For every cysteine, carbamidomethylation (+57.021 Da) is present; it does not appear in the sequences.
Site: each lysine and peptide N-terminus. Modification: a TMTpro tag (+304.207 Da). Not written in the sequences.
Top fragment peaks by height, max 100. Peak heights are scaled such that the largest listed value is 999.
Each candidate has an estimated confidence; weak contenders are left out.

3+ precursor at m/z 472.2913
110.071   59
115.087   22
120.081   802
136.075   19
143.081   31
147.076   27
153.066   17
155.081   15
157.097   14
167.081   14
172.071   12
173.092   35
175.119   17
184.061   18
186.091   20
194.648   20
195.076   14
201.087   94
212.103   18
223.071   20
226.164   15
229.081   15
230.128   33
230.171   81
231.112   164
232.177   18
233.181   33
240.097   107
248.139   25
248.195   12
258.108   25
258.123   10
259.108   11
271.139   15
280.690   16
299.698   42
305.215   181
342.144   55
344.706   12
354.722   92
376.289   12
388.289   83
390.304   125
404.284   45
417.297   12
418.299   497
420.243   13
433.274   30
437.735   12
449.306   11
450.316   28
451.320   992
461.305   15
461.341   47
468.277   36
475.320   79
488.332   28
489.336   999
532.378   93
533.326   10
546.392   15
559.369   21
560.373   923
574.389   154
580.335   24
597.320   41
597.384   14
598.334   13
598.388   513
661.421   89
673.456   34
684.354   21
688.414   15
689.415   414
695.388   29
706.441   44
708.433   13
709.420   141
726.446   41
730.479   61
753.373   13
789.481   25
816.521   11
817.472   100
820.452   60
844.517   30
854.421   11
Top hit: LAAEQFK
Match probability: 95%
Lower-ranked matches: none
Modified residues: only the fixed ones; Calculated monoisotopic mass: 1413.8477 Da; Error: +3.1 ppm; Bond coverage: 6 of 6; Protein match: A-kinase anchor protein 8 (AKAP8, O43823); Protein positions: 510-516
Annotated peaks:
451.320,y1+
226.164,y1++
598.388,y2+
299.698,y2++
726.446,y3+
418.299,b1+
489.336,b2+
560.373,b3+
689.415,b4+
817.472,b5+
708.433,y3-H2O+
709.420,y3-NH3+
390.304,a1+
461.341,a2+
532.378,a3+
661.421,a4+
789.481,a5+
115.087,internal AA-CO
143.081,internal AA
173.092,internal AE-CO
201.087,internal AE
240.097,internal EQ-H2O
258.108,internal EQ
120.081,immonium F
305.215,tag ion

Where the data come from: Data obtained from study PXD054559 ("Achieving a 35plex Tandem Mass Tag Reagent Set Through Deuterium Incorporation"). The sample analysed here came from Homo sapiens. Sample details: material: cells. The protease here was trypsin. For these spectra the fragmentation method was HCD.